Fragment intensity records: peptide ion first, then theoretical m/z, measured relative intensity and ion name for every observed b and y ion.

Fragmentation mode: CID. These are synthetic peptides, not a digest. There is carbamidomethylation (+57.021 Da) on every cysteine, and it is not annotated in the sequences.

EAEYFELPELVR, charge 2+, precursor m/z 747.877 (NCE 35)
(274.187,2%) (y2)
(330.130,4%) (b3)
(387.271,1%) (y3)
(493.193,4%) (b4)
(516.314,2%) (y4)
(583.316,1%) (y9^2)
(613.367,100%) (y5)
(640.261,12%) (b5)
(647.838,2%) (y10^2)
(726.451,34%) (y6)
(769.304,10%) (b6)
(855.493,44%) (y7)
(882.388,35%) (b7)
(1002.562,34%) (y8)
(1165.625,13%) (y9)
(1221.567,2%) (b10)
(1294.668,1%) (y10)
(1320.636,4%) (b11)

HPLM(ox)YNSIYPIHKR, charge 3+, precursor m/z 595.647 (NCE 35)
(175.119,2%) (y1)
(220.640,4%) (y3^2)
(235.119,29%) (b2)
(277.182,5%) (y4^2)
(303.214,5%) (y2)
(325.708,45%) (y5^2)
(348.203,4%) (b3)
(386.676,5%) (b6^2)
(407.240,29%) (y6^2)
(430.192,20%) (b7^2)
(440.273,12%) (y3)
(463.782,20%) (y7^2)
(486.734,12%) (b8^2)
(495.238,7%) (b4)
(507.298,21%) (y8^2)
(553.357,14%) (y4)
(564.320,30%) (y9^2)
(568.266,100%) (b9^2)
(616.792,4%) (b10^2)
(645.851,4%) (y10^2)
(650.410,77%) (y5)
(719.369,11%) (y11^2)
(741.864,4%) (b12^2)
(772.345,30%) (b6)
(775.911,73%) (y12^2)
(805.911,4%) (b13^2)
(813.473,46%) (y6)
(824.437,55%) (y13^2)
(859.377,11%) (b7)
(926.557,2%) (y7)
(972.461,16%) (b8)
(1135.524,7%) (b9)

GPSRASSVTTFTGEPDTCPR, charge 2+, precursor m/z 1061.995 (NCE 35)
(398.215,1%) (b4)
(432.202,3%) (y3)
(533.250,96%) (y4)
(745.330,49%) (y6)
(843.432,2%) (b9)
(846.397,2%) (b17^2)
(874.372,1%) (y7)
(931.394,4%) (y8)
(941.442,4%) (y17^2)
(944.480,3%) (b10)
(984.958,4%) (y18^2)
(1032.442,11%) (y9)
(1033.484,4%) (y19^2)
(1091.548,3%) (b11)
(1179.510,5%) (y10)
(1192.596,5%) (b12)
(1249.617,3%) (b13)
(1280.558,5%) (y11)
(1378.660,63%) (b14)
(1381.605,10%) (y12)
(1475.713,2%) (b15)
(1480.674,6%) (y13)
(1567.706,4%) (y14)
(1590.740,100%) (b16)
(1654.738,2%) (y15)
(1725.775,6%) (y16)
(1948.870,1%) (b19)

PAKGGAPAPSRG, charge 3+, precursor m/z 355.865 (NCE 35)
(169.097,6%) (b2)
(208.616,34%) (y4^2)
(241.640,6%) (b6^2)
(290.166,21%) (b7^2)
(292.661,42%) (y6^2)
(297.192,4%) (b3)
(319.172,6%) (y3)
(325.685,100%) (b8^2)
(328.180,3%) (y7^2)
(374.211,2%) (b9^2)
(385.201,2%) (y9^2)
(411.235,2%) (b5)
(416.225,97%) (y4)
(417.727,20%) (b10^2)
(449.249,4%) (y10^2)
(482.272,22%) (b6)
(484.767,10%) (y11^2)
(487.262,10%) (y5)
(584.315,4%) (y6)
(650.362,10%) (b8)

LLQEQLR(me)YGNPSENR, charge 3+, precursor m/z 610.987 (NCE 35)
(227.175,6%) (b2)
(289.162,5%) (y2)
(301.648,11%) (y5^2)
(355.234,4%) (b3)
(358.670,2%) (y6^2)
(418.204,3%) (y3)
(448.272,9%) (b7^2)
(468.712,4%) (y8^2)
(484.277,3%) (b4)
(505.237,9%) (y4)
(529.803,29%) (b8^2)
(553.771,13%) (y9^2)
(558.314,10%) (b9^2)
(602.289,43%) (y5)
(663.862,3%) (b11^2)
(674.342,11%) (y11^2)
(707.378,2%) (b12^2)
(716.332,6%) (y6)
(725.419,4%) (b6)
(738.863,31%) (y12^2)
(771.899,2%) (b13^2)
(773.354,6%) (y7)
(802.892,100%) (y13^2)
(828.921,2%) (b14^2)
(859.434,7%) (y14^2)
(895.536,2%) (b7)
(936.417,8%) (y8)
(1229.664,4%) (b10)